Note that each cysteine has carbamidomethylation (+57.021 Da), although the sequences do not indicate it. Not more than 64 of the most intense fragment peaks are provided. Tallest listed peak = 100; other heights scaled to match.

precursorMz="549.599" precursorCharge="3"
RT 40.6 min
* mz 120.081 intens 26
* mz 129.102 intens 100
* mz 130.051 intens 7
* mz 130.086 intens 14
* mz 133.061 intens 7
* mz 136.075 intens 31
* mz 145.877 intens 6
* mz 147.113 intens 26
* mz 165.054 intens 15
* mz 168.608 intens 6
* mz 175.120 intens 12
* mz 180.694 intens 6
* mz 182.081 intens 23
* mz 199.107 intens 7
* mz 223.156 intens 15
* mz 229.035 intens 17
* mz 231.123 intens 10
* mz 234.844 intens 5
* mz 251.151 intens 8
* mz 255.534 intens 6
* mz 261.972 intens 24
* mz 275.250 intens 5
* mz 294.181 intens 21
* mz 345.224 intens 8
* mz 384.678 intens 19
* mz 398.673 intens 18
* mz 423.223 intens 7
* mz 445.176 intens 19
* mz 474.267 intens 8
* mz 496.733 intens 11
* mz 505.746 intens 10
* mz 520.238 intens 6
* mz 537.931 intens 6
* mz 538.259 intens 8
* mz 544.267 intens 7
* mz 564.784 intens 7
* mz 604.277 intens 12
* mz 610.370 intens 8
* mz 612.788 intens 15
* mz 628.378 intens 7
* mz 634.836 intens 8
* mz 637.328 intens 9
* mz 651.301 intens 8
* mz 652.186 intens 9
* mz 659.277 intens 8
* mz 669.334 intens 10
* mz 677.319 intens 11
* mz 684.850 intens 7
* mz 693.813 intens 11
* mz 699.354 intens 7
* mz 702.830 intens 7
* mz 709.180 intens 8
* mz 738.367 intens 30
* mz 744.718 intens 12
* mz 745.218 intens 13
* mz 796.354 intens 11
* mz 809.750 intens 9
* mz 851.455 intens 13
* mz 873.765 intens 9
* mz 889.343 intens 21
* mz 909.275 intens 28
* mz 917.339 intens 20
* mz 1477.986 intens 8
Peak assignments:
Imm-F: 120.081
y(1)-H2O: 129.102
y(1)-NH3: 130.086
y(1): 147.113
y(2): 294.181
b(7)(2+): 398.673
y(3): 423.223
b(9)-H2O(2+): 496.733
b(9)(2+): 505.746
y(4)-H2O: 520.238
y(4): 538.259
y(10)-H2O(2+): 564.784
b(11)-NH3(2+): 604.277
b(11)(2+): 612.788
y(5): 637.328
b(6): 659.277
b(12)(2+): 677.319
y(12)-NH3(2+): 693.813
y(6): 738.367
b(7): 796.354
y(7): 851.455
Best candidate: KDCPTGHLTVDEFK
Confidence: 99%
Alternatives: -
Modifications: only the fixed ones
Chemical formula: C71H111N19O24S
Calculated mass: 1645.7770 Da
Bonds covered: 8 of 13
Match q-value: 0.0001
Source protein: Hippocalcin-like protein 1 (HPCAL1, P37235)
Location: 36-49
Order not fixed by the main ion series: K1-G6

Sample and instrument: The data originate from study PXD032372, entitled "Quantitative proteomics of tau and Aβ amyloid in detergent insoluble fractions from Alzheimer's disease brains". The origin of the sample is Homo sapiens. Sample details: material: frontal cortex; clinical group: Alzheimer's disease. Proteins were cut into peptides with Lys-N. Tandem mass spectra were obtained on Orbitrap Eclipse by means of HCD fragmentation.